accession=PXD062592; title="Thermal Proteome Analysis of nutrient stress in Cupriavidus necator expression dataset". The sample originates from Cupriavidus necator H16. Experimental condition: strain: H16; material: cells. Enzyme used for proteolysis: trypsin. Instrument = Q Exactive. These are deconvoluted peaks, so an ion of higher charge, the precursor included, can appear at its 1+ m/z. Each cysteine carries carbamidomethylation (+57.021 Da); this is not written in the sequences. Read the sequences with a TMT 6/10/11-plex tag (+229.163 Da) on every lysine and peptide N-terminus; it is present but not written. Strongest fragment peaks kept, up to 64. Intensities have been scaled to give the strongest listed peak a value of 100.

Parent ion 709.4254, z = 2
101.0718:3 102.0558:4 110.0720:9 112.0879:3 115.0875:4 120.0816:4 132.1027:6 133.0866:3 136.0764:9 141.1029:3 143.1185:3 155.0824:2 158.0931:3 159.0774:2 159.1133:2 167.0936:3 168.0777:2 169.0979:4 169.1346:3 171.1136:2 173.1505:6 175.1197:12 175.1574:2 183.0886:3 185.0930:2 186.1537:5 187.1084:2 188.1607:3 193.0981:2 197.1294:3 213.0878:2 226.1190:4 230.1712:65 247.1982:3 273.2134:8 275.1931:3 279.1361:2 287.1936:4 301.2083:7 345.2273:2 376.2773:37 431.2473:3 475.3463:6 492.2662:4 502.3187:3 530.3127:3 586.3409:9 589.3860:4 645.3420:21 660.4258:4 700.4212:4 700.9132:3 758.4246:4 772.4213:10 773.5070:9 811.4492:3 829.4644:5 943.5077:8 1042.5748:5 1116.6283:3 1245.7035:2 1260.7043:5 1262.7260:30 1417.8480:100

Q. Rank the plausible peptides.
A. GSGVDLANVK
Confidence: almost certain

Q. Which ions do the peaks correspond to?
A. 230.1712 [tag ion], 287.1936 [b1], 376.2773 [y1], 431.2473 [b3], 475.3463 [y2], 502.3187 [a4], 530.3127 [b4], 589.3860 [y3], 645.3420 [b5], 660.4258 [y4], 700.4212 [parent-H2O^2], 700.9132 [parent-NH3^2], 758.4246 [b6], 773.5070 [y5], 811.4492 [b7-H2O], 829.4644 [b7], 943.5077 [b8], 1042.5748 [b9], 1417.8480 [parent]

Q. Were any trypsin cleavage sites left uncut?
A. The peptide contains none.

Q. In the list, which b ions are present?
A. b1, b3, b4, b5, b6, b7, b8 and b9.